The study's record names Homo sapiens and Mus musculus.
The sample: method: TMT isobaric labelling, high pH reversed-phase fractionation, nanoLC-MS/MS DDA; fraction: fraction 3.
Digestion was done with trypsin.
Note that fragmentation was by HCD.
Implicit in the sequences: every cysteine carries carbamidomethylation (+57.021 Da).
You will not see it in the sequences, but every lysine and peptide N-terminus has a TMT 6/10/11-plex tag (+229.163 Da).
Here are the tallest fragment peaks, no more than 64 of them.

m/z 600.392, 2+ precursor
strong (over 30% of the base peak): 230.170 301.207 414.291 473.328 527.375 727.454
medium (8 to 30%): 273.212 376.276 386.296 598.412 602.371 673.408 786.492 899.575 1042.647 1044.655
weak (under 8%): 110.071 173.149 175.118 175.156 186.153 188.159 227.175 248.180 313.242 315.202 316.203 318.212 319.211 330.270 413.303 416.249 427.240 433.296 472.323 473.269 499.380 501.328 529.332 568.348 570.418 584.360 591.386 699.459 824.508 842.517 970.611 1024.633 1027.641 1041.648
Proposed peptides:
- AILAEPK [50%]
- ALLAEPK [50%]
I/L variants: identical fragment masses.
Precursor neutral mass: 1198.769 Da
Explained peaks, taking the likeliest candidate: 473.33 -> y2 | 230.17 -> tag ion | 727.45 -> b5 | 414.29 -> b2 | 301.21 -> b1 | 527.38 -> b3 | 598.41 -> b4 | 673.41 -> y4 | 273.21 -> a1 | 376.28 -> y1 | 786.49 -> y5 | 602.37 -> y3 | 899.58 -> y6 | 386.30 -> a2 | 584.36 -> y3-H2O | 699.46 -> a5 | 499.38 -> a3 | 591.39 -> precursor-H2O^2+ | 570.42 -> a4 | 227.18 -> internal-IL | 824.51 -> b6